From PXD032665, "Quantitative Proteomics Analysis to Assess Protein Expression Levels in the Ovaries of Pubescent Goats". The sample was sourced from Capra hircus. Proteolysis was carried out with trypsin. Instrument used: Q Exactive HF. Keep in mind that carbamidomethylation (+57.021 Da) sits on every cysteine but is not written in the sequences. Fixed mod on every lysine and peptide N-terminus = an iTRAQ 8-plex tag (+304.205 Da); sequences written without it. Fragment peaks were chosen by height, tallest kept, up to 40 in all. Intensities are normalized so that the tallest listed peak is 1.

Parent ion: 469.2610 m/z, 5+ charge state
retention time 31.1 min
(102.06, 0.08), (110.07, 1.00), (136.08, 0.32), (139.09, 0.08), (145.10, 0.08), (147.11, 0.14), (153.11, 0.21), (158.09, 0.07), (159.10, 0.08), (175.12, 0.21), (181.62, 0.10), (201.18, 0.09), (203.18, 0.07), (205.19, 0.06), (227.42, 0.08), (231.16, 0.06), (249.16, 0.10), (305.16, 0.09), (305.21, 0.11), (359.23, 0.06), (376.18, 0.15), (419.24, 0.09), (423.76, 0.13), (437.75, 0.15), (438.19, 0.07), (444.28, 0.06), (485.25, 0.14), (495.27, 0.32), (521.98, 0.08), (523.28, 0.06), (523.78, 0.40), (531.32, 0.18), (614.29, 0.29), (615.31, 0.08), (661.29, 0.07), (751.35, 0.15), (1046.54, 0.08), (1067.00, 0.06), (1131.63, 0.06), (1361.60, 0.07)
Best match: RVNAEDGLKHEYFR - very strong, 99%
PTMs: only the fixed ones | Theoretical neutral mass: 2341.2752 Da | Error: -2.8 ppm | Protein: cyclin-dependent kinase (LOC102188159, A0A8C2RF45) | Observed mass: 2341.269 Da | Order taken from the database: V2-E5, L8-K9, Y12-F13
Fragment matches: {"y1 +R": 175.12, "y3 +YF": 485.25, "y4 +E": 614.29, "y5 +H": 751.35, "y5(2+)": 376.18, "b1(2+) +R": 231.16, "b5(2+)": 437.75, "b6(2+) +D": 495.27, "b7 +G": 1046.54, "b7(2+)": 523.78, "b9(3+) +LK": 531.32, "y1-17": 158.09, "y2-17": 305.16, "E immonium": 102.06, "H immonium": 110.07, "Y immonium": 136.08}